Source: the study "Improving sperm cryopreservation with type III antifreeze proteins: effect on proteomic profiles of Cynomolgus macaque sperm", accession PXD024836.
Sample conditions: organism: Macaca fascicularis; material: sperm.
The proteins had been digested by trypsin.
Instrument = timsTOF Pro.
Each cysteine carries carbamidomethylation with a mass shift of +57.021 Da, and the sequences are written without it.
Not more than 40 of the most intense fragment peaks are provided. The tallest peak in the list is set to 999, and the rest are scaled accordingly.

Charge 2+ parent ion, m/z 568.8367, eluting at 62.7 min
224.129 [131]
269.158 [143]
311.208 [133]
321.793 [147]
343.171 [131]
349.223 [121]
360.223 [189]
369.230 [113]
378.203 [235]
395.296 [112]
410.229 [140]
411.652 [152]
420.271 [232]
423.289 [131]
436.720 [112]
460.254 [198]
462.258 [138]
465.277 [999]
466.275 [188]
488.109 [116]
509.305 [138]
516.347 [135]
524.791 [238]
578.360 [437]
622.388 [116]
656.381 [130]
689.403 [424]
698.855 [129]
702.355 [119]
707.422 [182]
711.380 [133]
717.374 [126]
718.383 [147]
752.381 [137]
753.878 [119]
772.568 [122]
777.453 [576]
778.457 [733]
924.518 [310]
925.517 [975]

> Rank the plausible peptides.
VLFAQLPVLH [0.99]

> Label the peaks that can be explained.
269.158 [y2] | 360.223 [b3] | 423.289 [LPVL internal] | 460.254 [LFAQ internal] | 465.277 [y4] | 578.360 [y5] | 777.453 [y7] | 924.518 [y8]

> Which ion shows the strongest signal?
Identity of m/z 465.277: y4 - the last 4 residues (PVLH), charge 1+.

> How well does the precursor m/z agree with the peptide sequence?
Expected m/z 568.8450; deviation -14.5 ppm.